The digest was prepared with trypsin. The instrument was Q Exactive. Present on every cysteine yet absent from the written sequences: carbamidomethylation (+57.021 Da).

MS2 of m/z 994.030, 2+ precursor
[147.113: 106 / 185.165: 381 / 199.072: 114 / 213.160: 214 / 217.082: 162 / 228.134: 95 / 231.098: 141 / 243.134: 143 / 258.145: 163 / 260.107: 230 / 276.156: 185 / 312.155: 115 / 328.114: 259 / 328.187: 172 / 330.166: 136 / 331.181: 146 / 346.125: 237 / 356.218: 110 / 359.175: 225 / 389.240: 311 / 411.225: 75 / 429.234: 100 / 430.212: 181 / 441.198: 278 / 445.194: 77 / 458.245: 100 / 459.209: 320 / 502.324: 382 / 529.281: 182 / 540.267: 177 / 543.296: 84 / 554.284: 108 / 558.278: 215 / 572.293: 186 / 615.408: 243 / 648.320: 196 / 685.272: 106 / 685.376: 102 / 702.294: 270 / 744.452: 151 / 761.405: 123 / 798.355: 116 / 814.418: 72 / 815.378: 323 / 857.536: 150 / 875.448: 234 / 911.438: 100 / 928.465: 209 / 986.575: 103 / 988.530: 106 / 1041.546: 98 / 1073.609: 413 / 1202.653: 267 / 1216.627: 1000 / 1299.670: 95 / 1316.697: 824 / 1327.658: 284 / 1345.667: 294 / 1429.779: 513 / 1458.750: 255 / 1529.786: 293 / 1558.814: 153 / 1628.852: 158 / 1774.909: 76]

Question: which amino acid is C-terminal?
The residue is lysine (K).

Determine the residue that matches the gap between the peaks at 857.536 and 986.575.
Gap: 129.039 | Match: glutamate (E) | Residue mass: 129.043

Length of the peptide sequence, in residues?
The peptide has 17 residues.

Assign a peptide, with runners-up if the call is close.
- VLDTEINESELEIIIEK (confidence 0.99)

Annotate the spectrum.
m/z 147.113: y1
m/z 185.165: a2
m/z 199.072: internal-DT-18
m/z 213.160: b2
m/z 217.082: internal-DT
m/z 228.134: internal-IN
m/z 231.098: internal-TE
m/z 243.134: internal-EI
m/z 258.145: y2-18
m/z 276.156: y2
m/z 312.155: internal-LDT-18
m/z 328.114: internal-DTE-18
m/z 328.187: b3
m/z 330.166: internal-LDT
m/z 346.125: internal-DTE
m/z 356.218: internal-LEI
m/z 389.240: y3
m/z 411.225: b4-18
m/z 429.234: b4
m/z 459.209: internal-LDTE
m/z 502.324: y4
m/z 540.267: b5-18
m/z 558.278: b5
m/z 615.408: y5
m/z 744.452: y6
m/z 857.536: y7
m/z 986.575: y8
m/z 1073.609: y9
m/z 1202.653: y10
m/z 1299.670: y11-17
m/z 1316.697: y11
m/z 1429.779: y12
m/z 1558.814: y13
m/z 1774.909: y15
Probable co-eluting peptide: AGMVVAIEPMINLGTDEVK, 2+, precursor 994.02. Ions: b3 260.107, b4 359.175, b5 458.245, b6 529.281, y6 648.320, y7 761.405, y8 875.448, y9 988.530, y11 1216.627, y12 1345.667, y13 1458.750, y14 1529.786, y15 1628.852